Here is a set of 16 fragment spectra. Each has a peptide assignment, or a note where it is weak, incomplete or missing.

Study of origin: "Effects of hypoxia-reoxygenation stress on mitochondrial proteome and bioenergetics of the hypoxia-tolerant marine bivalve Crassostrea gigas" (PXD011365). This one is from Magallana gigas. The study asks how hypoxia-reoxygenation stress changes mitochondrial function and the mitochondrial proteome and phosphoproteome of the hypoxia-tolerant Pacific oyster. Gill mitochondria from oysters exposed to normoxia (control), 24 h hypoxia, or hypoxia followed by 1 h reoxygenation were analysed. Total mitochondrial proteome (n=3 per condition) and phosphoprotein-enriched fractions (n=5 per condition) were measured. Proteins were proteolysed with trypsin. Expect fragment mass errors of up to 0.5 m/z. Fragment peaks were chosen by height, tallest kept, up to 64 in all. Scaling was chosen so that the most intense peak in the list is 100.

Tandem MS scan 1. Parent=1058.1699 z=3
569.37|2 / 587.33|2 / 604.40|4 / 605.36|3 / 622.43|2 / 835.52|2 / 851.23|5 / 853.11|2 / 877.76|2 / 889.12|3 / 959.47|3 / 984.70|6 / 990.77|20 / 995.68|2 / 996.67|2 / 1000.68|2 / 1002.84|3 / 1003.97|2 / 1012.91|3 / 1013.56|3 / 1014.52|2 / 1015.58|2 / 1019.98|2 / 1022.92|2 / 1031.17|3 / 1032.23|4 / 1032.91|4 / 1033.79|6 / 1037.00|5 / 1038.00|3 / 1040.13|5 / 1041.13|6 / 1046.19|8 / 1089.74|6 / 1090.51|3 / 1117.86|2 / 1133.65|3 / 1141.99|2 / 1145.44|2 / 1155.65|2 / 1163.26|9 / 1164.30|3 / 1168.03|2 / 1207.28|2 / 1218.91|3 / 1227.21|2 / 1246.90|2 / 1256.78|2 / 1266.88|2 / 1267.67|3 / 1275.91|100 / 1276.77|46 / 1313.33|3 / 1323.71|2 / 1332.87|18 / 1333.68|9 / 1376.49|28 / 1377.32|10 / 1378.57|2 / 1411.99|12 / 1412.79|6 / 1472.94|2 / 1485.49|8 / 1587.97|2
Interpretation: TTFASNPQFIFDITESEDDPMFHLLQK selected as M+1
Assignment confidence: more likely than not, 65%
Competing matches: TTFASNPQ(deam)FIFDITESEDDPMFHLLQK, less likely, 10%; TTFASN(deam)PQFIFDITESEDDPMFHLLQK, less likely, 10%
Ion assignments (top candidate):
604.40,b6-H2O
959.47,y16++
990.77,y25+++
1013.56,y8
1014.52,y8 iso1
1032.91,y17++
1163.26,y19++
1275.91,y21++
1332.87,y22++
1376.49,y23++
1411.99,y24++
1485.49,y25++

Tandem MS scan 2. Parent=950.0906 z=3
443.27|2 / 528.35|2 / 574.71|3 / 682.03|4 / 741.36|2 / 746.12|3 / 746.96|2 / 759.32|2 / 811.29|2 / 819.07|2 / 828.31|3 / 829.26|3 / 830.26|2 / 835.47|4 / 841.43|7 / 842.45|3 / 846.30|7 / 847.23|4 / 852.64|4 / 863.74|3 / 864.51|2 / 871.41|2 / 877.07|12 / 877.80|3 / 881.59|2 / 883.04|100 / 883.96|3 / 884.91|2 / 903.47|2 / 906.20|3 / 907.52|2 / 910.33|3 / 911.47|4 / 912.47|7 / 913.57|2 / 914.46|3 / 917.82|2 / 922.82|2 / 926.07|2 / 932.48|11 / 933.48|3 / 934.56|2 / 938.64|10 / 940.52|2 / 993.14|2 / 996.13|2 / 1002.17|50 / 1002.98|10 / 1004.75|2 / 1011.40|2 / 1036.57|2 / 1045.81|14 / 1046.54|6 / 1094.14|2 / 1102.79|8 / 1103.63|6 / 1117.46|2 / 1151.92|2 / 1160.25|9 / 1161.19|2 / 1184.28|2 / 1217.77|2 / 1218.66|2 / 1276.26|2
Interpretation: DSPDDDNSPSN(deam)NVQTIHVAPTDNAAPR
Assignment confidence: about even, 45%
Competing matches: DSPDDDNSPSNN(deam)VQTIHVAPTDNAAPR, less likely, 25%; DSPDDDNSPSNNVQ(deam)TIHVAPTDNAAPR, less likely, 25%
The doubt is over which residue is modified.
Ion assignments (top candidate):
528.35,y5
682.03,y13++
746.12,y14++
828.31,b8-H2O
829.26,b8-NH3
830.26,b8-NH3 iso1
841.43,y8
842.45,y8 iso1
846.30,b8
847.23,b8 iso1
852.64,y16++
883.04,y25+++
912.47,y9
913.57,y9 iso1
1002.17,y19++
1045.81,y20++
1102.79,y21++
1160.25,y22++

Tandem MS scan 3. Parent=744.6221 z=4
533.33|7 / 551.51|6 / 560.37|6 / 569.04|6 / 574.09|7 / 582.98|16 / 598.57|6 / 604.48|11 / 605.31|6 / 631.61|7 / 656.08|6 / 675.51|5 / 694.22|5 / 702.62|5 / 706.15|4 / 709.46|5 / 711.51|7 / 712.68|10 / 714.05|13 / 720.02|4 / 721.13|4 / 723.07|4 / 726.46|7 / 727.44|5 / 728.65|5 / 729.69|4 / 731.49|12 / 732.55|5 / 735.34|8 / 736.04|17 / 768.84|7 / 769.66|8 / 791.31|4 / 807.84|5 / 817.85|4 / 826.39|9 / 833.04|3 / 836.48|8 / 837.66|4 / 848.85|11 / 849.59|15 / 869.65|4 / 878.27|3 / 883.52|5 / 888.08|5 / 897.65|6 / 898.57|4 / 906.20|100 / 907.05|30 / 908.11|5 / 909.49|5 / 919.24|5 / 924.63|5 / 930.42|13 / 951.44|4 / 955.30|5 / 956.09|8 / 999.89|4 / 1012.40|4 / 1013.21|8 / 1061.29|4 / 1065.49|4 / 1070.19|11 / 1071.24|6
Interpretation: SVLHNDGLDNVNC(cam)LIDGEKYLVMIDK selected as M+1
Assignment confidence: almost certain, 98%
Ion assignments:
582.98,b11++
604.48,y15+++
712.68,y12++
714.05,y18+++
836.48,b8
837.66,b8 iso1
848.85,y14++
906.20,y15++
930.42,y24+++
951.44,b9
1065.49,b10
1070.19,y18++

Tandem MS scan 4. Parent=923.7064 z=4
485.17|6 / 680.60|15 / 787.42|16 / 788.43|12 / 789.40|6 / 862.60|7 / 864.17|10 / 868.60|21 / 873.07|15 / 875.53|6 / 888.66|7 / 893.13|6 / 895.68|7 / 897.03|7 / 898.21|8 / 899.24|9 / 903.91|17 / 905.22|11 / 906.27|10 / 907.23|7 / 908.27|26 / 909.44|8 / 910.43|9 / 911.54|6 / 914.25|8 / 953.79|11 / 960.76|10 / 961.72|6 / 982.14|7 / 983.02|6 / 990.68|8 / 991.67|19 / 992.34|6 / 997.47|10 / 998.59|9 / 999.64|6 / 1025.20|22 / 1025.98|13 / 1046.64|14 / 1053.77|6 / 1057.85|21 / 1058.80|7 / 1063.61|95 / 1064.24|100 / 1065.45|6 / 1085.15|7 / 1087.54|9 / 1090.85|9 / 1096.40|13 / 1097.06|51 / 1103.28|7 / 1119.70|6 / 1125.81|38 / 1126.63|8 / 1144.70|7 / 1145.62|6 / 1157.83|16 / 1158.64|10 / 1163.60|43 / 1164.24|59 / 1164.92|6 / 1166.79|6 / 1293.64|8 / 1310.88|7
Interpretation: TTNSVDTNSSVENHIGDGDSSVDSKFPIEVVTIVK selected as M+1
Assignment confidence: more likely than not, 80%
Competing matches: TTNSVDTNSSVEN(deam)HIGDGDSSVDSKFPIEVVTIVK, less likely, 5%
A deamidated peptide is hard to tell from a heavier isotope of the unmodified one.
Ion assignments (top candidate):
485.17,b5-H2O
680.60,y12++
787.42,y7
953.79,y27+++
960.76,y18++
991.67,y28+++
997.47,y9
1046.64,y20++
1063.61,y30+++
1103.28,y21++
1125.81,y32+++
1144.70,y10
1145.62,y10 iso1
1163.60,y33+++
1293.64,y24++

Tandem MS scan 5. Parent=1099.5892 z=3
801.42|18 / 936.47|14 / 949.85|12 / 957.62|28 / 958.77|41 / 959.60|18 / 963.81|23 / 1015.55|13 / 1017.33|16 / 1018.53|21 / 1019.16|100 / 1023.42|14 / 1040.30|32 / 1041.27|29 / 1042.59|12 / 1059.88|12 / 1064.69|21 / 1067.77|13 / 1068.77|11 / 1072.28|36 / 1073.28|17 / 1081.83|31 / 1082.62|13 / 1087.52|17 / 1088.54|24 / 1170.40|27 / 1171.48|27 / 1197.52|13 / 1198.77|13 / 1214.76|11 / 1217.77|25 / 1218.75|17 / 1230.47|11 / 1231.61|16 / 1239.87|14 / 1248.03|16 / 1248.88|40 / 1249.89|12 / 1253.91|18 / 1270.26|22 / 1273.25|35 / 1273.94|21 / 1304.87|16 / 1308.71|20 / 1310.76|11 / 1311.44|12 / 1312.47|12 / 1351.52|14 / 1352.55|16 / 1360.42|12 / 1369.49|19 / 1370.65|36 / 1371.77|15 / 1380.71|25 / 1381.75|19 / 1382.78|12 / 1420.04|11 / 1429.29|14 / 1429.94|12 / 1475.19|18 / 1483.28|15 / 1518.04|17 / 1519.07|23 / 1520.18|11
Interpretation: EVFDSVLNHETVPLVVHYLFGVLENLANK selected as M+1
Assignment confidence: about even, 45%
Competing matches: EVFDSVLN(deam)HETVPLVVHYLFGVLENLANK, less likely, 30%; EVFDSVLNHETVPLVVHYLFGVLEN(deam)LANK, less likely, 10%; EVFDSVLNHETVPLVVHYLFGVLENLAN(deam)K, less likely, 5%
A deamidated peptide is hard to tell from a heavier isotope of the unmodified one.
Ion assignments (top candidate):
801.42,y7
957.62,y9
958.77,b17++
963.81,y17++
1023.42,b9-H2O or y27+++
1040.30,b18++
1087.52,y10-NH3 or b19-H2O++
1170.40,b10 or b20++
1198.77,b21++
1217.77,y11
1218.75,y11 iso1
1248.03,b22++
1253.91,y22++
1304.87,b23++
1369.49,b24++
1370.65,b12
1371.77,b12 iso1
1380.71,y12
1381.75,y12 iso1

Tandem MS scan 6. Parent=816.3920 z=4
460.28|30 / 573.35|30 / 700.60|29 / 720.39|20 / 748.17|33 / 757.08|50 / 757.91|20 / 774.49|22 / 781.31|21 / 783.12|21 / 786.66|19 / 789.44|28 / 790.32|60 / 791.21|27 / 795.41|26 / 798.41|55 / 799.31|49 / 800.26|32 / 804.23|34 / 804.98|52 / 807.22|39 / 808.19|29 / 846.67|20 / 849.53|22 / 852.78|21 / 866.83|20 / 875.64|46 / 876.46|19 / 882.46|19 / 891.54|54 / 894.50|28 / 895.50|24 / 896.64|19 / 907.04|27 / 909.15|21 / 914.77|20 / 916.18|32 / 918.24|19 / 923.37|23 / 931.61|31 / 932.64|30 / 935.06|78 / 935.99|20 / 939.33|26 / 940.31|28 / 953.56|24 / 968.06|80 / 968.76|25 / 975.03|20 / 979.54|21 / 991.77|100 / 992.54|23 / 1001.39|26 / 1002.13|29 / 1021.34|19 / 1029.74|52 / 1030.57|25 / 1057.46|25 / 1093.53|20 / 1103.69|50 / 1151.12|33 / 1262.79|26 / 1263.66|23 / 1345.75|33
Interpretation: LGEAHSQTEMSDLIGQ(deam)FGVGFYSSFLVADR
Assignment confidence: less likely, 30%
Competing matches: LGEAHSQTEMSDLIGQFGVGFYSSFLVADR selected as M+1, less likely, 25%; LGEAHSQ(deam)TEMSDLIGQFGVGFYSSFLVADR, less likely, 20%
Ion assignments (top candidate):
460.28,y4
573.35,y5
720.39,y6
757.08,b14++
783.12,y14++
789.44,y7-H2O
807.22,y7
894.50,y8
923.37,b17++ or y17-H2O++
953.56,b9
1001.39,b19++
1029.74,b20++
1057.46,y9
1103.69,b21++
1345.75,b25++

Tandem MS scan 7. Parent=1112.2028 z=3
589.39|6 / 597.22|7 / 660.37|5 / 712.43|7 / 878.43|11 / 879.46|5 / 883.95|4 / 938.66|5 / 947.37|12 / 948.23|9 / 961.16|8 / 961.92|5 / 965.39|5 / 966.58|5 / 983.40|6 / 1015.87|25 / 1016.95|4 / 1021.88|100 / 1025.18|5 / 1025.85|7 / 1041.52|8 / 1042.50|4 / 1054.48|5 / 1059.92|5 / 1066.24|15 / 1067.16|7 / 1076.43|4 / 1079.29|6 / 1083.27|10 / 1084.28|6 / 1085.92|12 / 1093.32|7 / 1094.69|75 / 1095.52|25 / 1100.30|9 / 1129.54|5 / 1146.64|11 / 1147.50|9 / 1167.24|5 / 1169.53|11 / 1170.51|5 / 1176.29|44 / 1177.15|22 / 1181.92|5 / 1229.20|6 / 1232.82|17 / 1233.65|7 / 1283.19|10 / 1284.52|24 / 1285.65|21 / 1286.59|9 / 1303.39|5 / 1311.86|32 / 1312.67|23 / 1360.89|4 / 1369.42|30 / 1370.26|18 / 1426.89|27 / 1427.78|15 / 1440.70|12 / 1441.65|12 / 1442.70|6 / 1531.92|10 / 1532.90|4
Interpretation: VGDPLDDGTLYGPLHSQQGVDQYFAALEEAK selected as M+1
Assignment confidence: highly likely, 90%
Ion assignments:
589.39,y5
597.22,b6
660.37,y6
712.43,b7
878.43,y8
879.46,y8 iso1
947.37,b18++
961.16,y17++
965.39,b10-H2O
983.40,b10
1021.88,y28+++
1041.52,y9
1042.50,y9 iso1
1066.24,y19++
1083.27,b21++
1094.69,y20++
1146.64,b11
1147.50,b11 iso1
1169.53,y10
1170.51,y10 iso1
1176.29,y21++
1232.82,y22++
1283.19,y23++
1284.52,y11
1285.65,y11 iso1
1311.86,y24++
1369.42,y25++
1426.89,y26++
1440.70,y13
1441.65,y13 iso1
1531.92,y28++

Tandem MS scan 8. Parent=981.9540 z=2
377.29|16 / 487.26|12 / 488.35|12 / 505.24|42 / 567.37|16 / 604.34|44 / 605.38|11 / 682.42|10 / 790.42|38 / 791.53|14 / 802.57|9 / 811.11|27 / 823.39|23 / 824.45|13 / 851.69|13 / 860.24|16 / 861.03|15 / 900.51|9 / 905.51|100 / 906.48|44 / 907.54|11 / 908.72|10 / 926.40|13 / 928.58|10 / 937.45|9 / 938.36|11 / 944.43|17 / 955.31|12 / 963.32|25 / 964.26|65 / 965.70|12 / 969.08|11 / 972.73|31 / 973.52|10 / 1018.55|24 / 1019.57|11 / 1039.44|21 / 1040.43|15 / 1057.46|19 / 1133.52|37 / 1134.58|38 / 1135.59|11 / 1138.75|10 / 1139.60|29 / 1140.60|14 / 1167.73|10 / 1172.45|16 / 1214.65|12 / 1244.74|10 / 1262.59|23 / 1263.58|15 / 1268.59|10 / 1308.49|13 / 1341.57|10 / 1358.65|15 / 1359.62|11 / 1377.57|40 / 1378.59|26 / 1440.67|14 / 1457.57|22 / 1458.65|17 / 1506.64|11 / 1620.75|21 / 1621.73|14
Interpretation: ELVNEDEDIDWVQTEK selected as M+1
Assignment confidence: almost certain, 99%
Ion assignments:
377.29,y3
487.26,y4-H2O
505.24,y4
567.37,b5-H2O or y9++
604.34,y5
605.38,y5 iso1
790.42,y6
791.53,y6 iso1
811.11,y13++
905.51,y7
906.48,y7 iso1
926.40,b8-H2O
944.43,b8
972.73,prec-H2O++
1018.55,y8
1019.57,y8 iso1
1039.44,b9-H2O
1057.46,b9
1133.52,y9
1172.45,b10
1262.59,y10
1263.58,y10 iso1
1341.57,b11-NH3
1358.65,b11
1377.57,y11
1378.59,y11 iso1
1440.67,b12-NH3
1457.57,b12
1458.65,b12 iso1
1506.64,y12
1620.75,y13
1621.73,y13 iso1

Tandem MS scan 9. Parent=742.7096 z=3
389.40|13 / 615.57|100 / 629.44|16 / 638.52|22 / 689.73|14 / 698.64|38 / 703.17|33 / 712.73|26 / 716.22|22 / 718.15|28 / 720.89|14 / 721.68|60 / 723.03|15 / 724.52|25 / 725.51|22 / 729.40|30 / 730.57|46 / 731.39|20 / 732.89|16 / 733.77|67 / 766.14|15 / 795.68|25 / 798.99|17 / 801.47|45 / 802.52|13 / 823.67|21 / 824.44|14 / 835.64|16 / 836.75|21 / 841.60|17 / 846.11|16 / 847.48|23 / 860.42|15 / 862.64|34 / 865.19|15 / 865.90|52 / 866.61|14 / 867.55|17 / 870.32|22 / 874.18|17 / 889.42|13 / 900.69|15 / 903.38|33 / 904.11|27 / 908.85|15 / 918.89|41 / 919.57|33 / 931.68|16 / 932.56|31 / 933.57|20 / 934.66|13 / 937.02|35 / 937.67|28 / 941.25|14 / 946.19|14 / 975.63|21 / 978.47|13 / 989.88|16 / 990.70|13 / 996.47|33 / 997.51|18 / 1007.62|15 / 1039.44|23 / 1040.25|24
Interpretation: TTLYQEMEPSLMADILLEK selected as M+1
Assignment confidence: highly likely, 90%
Ion assignments:
389.40,y3
615.57,y11++ or y5
638.52,b11-H2O++
730.57,y6
731.39,y6 iso1
801.47,y7
802.52,y7 iso1
862.64,b15++
874.18,y15++
918.89,b16++
932.56,y8
933.57,y8 iso1
975.63,b17++
978.47,b8-H2O
996.47,b8
997.51,b8 iso1
1040.25,b18++

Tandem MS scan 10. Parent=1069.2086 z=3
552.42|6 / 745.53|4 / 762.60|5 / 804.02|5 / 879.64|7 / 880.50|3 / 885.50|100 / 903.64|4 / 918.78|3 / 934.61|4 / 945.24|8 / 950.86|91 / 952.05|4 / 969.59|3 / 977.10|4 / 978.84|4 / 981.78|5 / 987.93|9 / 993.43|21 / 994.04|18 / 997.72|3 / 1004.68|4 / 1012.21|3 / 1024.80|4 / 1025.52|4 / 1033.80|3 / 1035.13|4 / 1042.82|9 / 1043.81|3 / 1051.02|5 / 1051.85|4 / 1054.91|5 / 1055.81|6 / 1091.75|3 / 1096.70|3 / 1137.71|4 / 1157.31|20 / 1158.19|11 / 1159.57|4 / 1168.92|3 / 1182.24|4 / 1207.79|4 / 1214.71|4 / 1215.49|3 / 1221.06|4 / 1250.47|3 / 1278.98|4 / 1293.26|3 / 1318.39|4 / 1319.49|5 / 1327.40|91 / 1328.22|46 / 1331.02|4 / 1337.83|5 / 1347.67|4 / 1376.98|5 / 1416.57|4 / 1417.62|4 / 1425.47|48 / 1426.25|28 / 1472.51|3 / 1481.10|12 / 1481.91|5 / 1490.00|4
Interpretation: LIEPVPQDGFFNNLNHPDWGAVDDILIR selected as M+1
Assignment confidence: about even, 40%
Competing matches: LIEPVPQDGFFNN(deam)LNHPDWGAVDDILIR, less likely, 15%; LIEPVPQDGFFN(deam)NLNHPDWGAVDDILIR, less likely, 15%; LIEPVPQDGFFNNLN(deam)HPDWGAVDDILIR, less likely, 5%
A deamidated peptide is hard to tell from a heavier isotope of the unmodified one.
Ion assignments (top candidate):
552.42,b5
885.50,y23+++
950.86,y25+++
987.93,y26-H2O+++ or y26-NH3+++
993.43,y26+++
1096.70,b10
1157.31,y20++
1214.71,y21++
1327.40,y23++
1425.47,y25++
1481.10,y26-H2O++ or y26-NH3++

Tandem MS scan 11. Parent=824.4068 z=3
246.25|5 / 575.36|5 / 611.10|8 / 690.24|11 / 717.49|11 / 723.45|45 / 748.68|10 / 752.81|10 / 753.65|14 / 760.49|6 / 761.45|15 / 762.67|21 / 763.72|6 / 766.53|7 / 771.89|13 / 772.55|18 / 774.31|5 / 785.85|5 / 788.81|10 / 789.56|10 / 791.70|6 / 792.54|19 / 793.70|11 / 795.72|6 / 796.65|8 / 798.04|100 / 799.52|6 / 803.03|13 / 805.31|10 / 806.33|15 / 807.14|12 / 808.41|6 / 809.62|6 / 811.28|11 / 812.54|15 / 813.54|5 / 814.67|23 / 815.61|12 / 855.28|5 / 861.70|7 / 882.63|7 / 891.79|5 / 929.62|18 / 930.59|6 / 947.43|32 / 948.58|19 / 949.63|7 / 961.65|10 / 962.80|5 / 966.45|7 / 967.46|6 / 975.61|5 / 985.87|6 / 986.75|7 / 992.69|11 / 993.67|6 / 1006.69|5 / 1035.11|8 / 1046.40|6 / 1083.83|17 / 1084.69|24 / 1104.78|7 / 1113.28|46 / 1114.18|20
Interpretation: GVFPVLHTDSKDQVWADDVDAR selected as M+1
Assignment confidence: almost certain, 99%
Ion assignments:
246.25,y2
575.36,y5
690.24,y6
723.45,y19+++
752.81,y13++
761.45,y7
762.67,b14++
805.31,y21+++
929.62,y16++
947.43,y8
966.45,b9
1046.40,y9
1083.83,y19++
1113.28,b20++

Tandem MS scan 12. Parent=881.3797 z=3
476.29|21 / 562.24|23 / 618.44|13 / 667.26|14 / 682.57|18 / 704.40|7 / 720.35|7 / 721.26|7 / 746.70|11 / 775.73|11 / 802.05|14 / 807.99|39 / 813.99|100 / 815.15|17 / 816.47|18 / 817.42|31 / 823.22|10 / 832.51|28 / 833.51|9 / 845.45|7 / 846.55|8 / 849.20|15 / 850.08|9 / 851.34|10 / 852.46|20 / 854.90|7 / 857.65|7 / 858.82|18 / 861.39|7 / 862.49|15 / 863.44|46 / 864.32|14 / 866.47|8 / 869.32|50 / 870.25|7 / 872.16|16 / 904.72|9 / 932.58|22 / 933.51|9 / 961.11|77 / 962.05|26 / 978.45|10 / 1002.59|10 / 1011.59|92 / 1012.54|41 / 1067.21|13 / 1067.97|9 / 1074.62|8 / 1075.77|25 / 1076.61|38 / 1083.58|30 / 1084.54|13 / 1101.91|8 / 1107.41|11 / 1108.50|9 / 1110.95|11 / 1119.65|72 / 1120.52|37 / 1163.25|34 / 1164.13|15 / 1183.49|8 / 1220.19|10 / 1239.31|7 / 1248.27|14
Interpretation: SDNSSETGGGQEEKKEEEEDSLEK selected as M+1
Assignment confidence: almost certain, 99%
Ion assignments:
476.29,y4
618.44,y10++
682.57,y11++
720.35,y6
813.99,y22+++
832.51,b16++ or b23+++
849.20,y7
850.08,y7 iso1
866.47,y14-H2O++
932.58,y16++
961.11,y17++
978.45,y8
1011.59,y18++
1074.62,b20-H2O++
1083.58,b20++
1107.41,y9
1108.50,y9 iso1
1119.65,y20++
1163.25,y21++
1183.49,b22++
1220.19,y22++
1248.27,b23++

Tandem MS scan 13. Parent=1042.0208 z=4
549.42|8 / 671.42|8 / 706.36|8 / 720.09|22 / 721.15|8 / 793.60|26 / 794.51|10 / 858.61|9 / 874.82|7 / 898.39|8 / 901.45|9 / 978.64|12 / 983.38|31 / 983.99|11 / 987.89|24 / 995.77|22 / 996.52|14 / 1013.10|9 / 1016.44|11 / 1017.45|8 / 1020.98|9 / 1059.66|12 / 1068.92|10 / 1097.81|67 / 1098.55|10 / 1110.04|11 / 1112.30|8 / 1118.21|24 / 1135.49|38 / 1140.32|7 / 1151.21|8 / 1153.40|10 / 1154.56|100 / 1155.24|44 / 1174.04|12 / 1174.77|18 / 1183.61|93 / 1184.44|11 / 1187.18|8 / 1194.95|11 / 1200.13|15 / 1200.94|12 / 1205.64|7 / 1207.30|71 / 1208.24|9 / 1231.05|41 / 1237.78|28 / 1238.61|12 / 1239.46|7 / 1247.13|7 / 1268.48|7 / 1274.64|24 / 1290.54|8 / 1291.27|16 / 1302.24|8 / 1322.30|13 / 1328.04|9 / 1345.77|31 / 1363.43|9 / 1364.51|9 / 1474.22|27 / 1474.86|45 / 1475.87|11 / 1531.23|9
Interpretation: SIGPLVFVFTGSGNVSQGAQEVFQ(deam)EFPHEYIEPESLPK
Assignment confidence: less likely, 20%
Competing matches: SIGPLVFVFTGSGNVSQGAQEVFQEFPHEYIEPESLPK selected as M+1, less likely, 10%; SIGPLVFVFTGSGNVSQGAQ(deam)EVFQEFPHEYIEPESLPK, less likely, 5%
Ion assignments (top candidate):
549.42,b6-H2O
671.42,y11++
720.09,y12++
793.60,y13++
1110.04,y18++
1151.21,y31+++
1174.04,y19++
1205.64,b12
1290.54,b25++
1302.24,y22++
1345.77,y23++
1364.51,b26++

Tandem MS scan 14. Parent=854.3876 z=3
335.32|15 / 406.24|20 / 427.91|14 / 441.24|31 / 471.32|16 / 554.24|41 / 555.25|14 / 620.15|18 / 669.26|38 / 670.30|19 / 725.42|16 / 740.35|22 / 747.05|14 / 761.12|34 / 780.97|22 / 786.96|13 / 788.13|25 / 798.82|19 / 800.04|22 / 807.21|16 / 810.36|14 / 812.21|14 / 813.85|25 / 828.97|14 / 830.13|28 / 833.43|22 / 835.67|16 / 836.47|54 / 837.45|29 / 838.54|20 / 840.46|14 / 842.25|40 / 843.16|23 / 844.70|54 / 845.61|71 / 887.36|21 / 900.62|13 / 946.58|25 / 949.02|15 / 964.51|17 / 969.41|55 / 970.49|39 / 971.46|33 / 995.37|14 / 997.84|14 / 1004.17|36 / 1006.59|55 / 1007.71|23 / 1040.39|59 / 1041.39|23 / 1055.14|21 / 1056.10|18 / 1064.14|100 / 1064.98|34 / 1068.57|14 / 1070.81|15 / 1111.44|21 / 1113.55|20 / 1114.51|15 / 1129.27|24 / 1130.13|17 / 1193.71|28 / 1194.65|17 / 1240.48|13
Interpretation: YGNVDATDKQVEEAADNADIHER selected as M+1
Assignment confidence: almost certain, 98%
Ion assignments:
335.32,y5++
427.91,y7++
441.24,y3
554.24,y4
555.25,y4 iso1
620.15,b6
669.26,y5
670.30,y5 iso1
725.42,b13++
740.35,y6
761.12,b14++
780.97,y21+++
798.82,y14++
946.58,b18++
964.51,b9
969.41,y8
970.49,y8 iso1
1004.17,b19++
1006.59,y18++
1040.39,y9
1041.39,y9 iso1
1064.14,y19++
1111.44,y10
1113.55,y20++
1129.27,b21++
1193.71,b22++
1240.48,y11

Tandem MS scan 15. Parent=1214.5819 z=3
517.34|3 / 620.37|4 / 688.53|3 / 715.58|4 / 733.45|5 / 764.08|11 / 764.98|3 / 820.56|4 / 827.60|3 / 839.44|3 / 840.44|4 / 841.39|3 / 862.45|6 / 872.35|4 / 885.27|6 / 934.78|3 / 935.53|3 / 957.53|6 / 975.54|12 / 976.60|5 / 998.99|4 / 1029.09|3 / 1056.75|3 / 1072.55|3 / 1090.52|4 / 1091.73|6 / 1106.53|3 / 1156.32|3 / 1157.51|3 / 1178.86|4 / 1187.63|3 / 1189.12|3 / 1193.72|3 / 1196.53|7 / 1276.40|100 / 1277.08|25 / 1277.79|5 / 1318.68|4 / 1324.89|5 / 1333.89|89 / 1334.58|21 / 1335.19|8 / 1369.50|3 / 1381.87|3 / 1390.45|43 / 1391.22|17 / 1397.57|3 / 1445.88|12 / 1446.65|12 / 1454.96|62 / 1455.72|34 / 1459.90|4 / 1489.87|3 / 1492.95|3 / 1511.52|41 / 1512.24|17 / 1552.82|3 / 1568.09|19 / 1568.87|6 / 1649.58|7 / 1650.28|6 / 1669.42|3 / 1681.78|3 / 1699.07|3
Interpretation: GSQAYLIELDPNEVDEVELPNRQESEYYNVK selected as M+1
Assignment confidence: less likely, 35%
Competing matches: GSQAYLIELDPNEVDEVELPNRQESEYYN(deam)VK, less likely, 20%; GSQAYLIELDPNEVDEVELPN(deam)RQESEYYNVK, less likely, 20%; GSQAYLIELDPN(deam)EVDEVELPNRQESEYYNVK, less likely, 15%
A deamidated peptide is hard to tell from a heavier isotope of the unmodified one.
Ion assignments (top candidate):
620.37,b6
733.45,b7
764.08,y12++
820.56,y13++
862.45,b8
934.78,y15++
957.53,b9-H2O
975.54,b9
976.60,b9 iso1
998.99,y16++
1056.75,y17++
1072.55,b10-H2O
1090.52,b10
1187.63,b11
1276.40,y21++
1333.89,y22++
1390.45,y23++
1445.88,y24-H2O++
1446.65,y24-NH3++
1454.96,y24++
1511.52,y25++
1568.09,y26++
1649.58,y27++

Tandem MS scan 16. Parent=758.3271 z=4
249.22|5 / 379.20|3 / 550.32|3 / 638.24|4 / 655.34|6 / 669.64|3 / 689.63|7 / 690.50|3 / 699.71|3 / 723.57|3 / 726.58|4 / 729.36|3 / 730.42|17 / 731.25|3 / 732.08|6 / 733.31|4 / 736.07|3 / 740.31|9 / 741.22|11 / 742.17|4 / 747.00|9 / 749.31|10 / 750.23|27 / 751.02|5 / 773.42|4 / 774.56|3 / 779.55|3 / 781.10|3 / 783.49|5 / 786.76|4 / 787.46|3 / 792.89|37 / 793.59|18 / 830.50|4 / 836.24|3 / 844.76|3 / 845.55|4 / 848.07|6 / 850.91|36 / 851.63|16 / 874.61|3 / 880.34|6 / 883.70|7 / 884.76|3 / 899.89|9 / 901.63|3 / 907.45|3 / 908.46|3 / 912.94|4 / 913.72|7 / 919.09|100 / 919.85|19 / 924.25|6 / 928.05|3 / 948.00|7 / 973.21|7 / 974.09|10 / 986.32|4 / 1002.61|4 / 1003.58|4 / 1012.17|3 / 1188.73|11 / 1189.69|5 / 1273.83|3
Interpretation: IYGFC(pam)PQQQEAEGENKDDDGDTKEDK
Assignment confidence: highly likely, 85%
Precursor mass error: -1.3 ppm
Ion assignments:
249.22,a2
655.34,b5
783.49,y14++
792.89,y21+++
848.07,y15++
850.91,y22+++
880.34,b7
899.89,y23+++
907.45,y8
919.09,y24+++
1012.17,y18++
1188.73,y21++